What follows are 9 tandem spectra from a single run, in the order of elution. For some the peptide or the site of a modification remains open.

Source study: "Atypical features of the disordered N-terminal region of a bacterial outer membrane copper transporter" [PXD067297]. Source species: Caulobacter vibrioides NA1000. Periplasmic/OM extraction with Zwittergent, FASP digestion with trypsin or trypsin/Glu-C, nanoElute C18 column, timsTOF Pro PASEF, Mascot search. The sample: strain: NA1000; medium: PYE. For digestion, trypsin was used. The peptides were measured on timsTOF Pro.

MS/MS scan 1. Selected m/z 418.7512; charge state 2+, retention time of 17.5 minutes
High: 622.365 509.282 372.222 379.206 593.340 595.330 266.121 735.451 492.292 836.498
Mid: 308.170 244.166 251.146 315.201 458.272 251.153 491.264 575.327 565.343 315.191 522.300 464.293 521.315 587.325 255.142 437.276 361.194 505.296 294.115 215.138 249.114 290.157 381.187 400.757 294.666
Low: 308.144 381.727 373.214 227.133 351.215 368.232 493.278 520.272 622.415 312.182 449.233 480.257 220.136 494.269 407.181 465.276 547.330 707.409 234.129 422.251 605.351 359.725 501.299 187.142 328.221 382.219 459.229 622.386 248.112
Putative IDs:
1. TLLHGAPK (50%)
2. TILHGAPK (50%)
Mass alone cannot separate the I and L versions.
Explained peaks for the first candidate:
ion	m/z
y2+ +PK	244.166
y3+ +A	315.201
y4+ +G	372.222
y5+ +H	509.282
y5++	255.142
y6+ +L	622.365
y7+ +L	735.451
y7++	368.232
b2+ +TL	215.138
b3+ +L	328.221
b4+ +H	465.276
b5+ +G	522.300
b6+ +A	593.340
b6-H2O+	575.327
a2+	187.142
a6+	565.343
precursor+	836.498
internal HGA	266.121
internal LHG	308.170
internal LHGA	379.206

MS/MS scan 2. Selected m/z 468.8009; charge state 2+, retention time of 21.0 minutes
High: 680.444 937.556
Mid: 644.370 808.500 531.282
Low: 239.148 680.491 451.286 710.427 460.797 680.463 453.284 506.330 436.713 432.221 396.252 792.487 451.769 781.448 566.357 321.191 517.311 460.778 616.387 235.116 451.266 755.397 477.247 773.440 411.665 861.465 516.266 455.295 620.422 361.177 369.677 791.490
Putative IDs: none found

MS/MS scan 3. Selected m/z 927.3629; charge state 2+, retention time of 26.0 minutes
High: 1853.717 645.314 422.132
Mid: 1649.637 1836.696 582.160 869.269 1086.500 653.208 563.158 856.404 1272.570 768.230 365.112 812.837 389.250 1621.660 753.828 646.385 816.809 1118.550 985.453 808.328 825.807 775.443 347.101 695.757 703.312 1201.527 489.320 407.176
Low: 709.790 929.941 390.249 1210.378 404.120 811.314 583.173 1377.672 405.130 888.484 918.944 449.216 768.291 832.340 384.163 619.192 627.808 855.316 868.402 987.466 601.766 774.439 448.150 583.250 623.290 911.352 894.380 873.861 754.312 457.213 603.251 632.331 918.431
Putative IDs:
1. FVFHNPNETDAC[+57.0215]GC[+57.0215]GE (99%)
Explained peaks:
ion	m/z
y3+ +C[+57.0215]GE	365.112
y4+ +G	422.132
y5+ +C[+57.0215]	582.160
y6+ +A	653.208
y7+ +D	768.230
y8+ +T	869.269
b5+	645.314
b7+ +PN	856.404
b8+ +E	985.453
b9+ +T	1086.500
b10+ +D	1201.527
b11+ +A	1272.570
b14+ +C[+57.0215]GC[+57.0215]	1649.637
y3-H2O+	347.101
y4-H2O+	404.120
b14-NH3++	816.809
a14+	1621.660
precursor+	1853.717
internal TDAC[+57.0215]	448.150

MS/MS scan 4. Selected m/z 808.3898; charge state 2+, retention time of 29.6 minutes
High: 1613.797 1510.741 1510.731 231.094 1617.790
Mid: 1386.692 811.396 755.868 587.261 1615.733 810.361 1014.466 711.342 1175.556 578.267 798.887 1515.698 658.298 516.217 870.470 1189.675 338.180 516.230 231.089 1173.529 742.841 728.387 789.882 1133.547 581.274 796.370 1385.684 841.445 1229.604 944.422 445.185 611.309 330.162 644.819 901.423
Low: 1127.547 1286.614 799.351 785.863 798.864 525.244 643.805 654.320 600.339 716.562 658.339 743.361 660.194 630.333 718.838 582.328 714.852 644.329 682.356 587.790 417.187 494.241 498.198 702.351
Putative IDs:
1. GVC[+57.0215]GAAAATGQTQLVPD (90%)
Explained peaks:
ion	m/z
y2+ +PD	231.094
y3+ +V	330.162
b5+	445.185
b6+ +A	516.217
b7+ +A	587.261
b8+ +A	658.298
b11+ +TGQ	944.422
b13+ +TQ	1173.529
b14+ +L	1286.614
b15+ +V	1385.684

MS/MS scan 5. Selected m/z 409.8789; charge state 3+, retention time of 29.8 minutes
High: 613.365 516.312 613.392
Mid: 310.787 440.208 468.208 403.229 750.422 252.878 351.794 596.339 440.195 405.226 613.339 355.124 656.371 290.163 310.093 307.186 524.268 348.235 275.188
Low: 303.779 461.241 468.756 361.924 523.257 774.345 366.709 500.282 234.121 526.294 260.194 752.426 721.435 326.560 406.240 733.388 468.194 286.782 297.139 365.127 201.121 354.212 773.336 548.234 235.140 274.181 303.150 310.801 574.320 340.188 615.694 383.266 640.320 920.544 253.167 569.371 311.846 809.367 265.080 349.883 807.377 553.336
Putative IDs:
1. FC[+57.0215]GLHPLEVR (99%)
Explained peaks:
ion	m/z
y3+ +EVR	403.229
y4+ +L	516.312
y5+ +P	613.365
y5++	307.186
y6+ +H	750.422
b3+ +FC[+57.0215]G	365.127
y5-NH3+	596.339
y6-NH3+	733.388
y6-H2O++	366.709
internal PLE	340.188
internal GLHP	405.226

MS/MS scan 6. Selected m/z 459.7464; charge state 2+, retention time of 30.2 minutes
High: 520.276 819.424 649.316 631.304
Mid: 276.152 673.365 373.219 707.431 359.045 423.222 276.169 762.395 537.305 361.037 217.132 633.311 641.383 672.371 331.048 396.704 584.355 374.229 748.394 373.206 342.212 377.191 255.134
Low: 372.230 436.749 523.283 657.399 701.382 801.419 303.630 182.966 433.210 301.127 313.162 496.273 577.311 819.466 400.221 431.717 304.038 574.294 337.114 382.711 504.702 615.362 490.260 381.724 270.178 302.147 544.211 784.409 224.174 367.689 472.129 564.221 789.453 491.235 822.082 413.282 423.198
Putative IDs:
1. VGLEPFKE (99%)
Explained peaks:
ion	m/z
y2+ +KE	276.152
y3+ +F	423.222
y4+ +P	520.276
y5+ +E	649.316
y6+ +L	762.395
y7+ +G	819.424
b3+ +VGL	270.178
b5+ +EP	496.273
y5-H2O+	631.304
y7-H2O+	801.419
internal FK	276.169
internal PFK	373.219

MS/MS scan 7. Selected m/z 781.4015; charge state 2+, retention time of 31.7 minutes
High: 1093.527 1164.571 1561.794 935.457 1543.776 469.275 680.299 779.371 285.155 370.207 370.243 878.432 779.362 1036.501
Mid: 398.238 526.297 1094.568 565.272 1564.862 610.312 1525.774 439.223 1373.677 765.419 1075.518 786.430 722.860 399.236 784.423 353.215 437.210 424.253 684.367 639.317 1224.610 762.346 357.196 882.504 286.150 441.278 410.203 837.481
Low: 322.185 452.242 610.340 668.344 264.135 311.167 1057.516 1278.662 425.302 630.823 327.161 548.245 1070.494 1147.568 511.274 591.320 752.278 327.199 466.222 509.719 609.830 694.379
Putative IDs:
1. VANIAGTGVVDQDFR (99%)
Explained peaks:
ion	m/z
y2+ +FR	322.185
y3+ +D	437.210
y4+ +Q	565.272
y5+ +D	680.299
y6+ +V	779.371
y7+ +V	878.432
y8+ +G	935.457
y9+ +T	1036.501
y10+ +G	1093.527
y11+ +A	1164.571
b3+ +VAN	285.155
b4+ +I	398.238
b5+ +A	469.275
b6+ +G	526.297
b8+ +TG	684.367
b10+ +VV	882.504
y4-NH3+	548.245
y6-NH3+	762.346
y10-H2O+	1075.518
y12-NH3++	630.823
y13-H2O+	1373.677
y14-H2O++	722.860
b7-NH3+	610.312
b9-H2O+	765.419
a4+	370.243
a5+	441.278
precursor+	1561.794
internal ANIA	370.207

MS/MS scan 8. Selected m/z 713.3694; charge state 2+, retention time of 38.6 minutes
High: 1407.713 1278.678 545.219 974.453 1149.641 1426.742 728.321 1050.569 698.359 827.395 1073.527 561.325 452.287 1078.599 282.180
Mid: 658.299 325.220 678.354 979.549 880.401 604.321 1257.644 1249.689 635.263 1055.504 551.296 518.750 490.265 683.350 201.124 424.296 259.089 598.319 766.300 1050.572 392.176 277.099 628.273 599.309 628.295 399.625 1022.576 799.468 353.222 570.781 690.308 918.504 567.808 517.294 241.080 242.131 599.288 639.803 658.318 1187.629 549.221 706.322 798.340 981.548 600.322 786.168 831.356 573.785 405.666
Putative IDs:
1. APALVFVTHNVEE (99%)
Explained peaks:
ion	m/z
y2+ +EE	277.099
y6+	728.321
y7+ +V	827.395
y8+ +F	974.453
y9+ +V	1073.527
y11+ +AL	1257.644
b4+	353.222
b5+ +V	452.287
b8+ +FVT	799.468
b10+ +HN	1050.572
b11+ +V	1149.641
b12+ +E	1278.678
y2-H2O+	259.089
y9-H2O+	1055.504
b9-H2O+	918.504
a4+	325.220
a10+	1022.576
internal PAL	282.180

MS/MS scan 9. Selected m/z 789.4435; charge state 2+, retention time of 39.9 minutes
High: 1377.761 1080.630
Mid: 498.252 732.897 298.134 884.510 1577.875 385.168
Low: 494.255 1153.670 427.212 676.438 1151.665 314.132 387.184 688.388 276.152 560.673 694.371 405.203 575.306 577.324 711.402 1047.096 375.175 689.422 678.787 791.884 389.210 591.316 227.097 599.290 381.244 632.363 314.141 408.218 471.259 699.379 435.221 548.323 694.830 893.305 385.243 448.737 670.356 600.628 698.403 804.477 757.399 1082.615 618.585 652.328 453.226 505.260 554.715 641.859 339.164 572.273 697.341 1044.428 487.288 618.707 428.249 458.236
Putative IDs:
1. ISPEAPVPVIAVEKE (99%)
Explained peaks:
ion	m/z
y2+ +KE	276.152
y3+ +E	405.203
y5+ +AV	575.306
y6+ +I	688.388
y8+ +PV	884.510
y10+ +PV	1080.630
y11+ +A	1151.665
y13+ +PE	1377.761
y14++ +S	732.897
b4+	427.212
b5+ +A	498.252
b7+ +PV	694.371
y3-H2O+	387.184
precursor+	1577.875
internal SPE	314.132
internal SPEA	385.168
internal AVEK	428.249
internal PEAPVP	591.316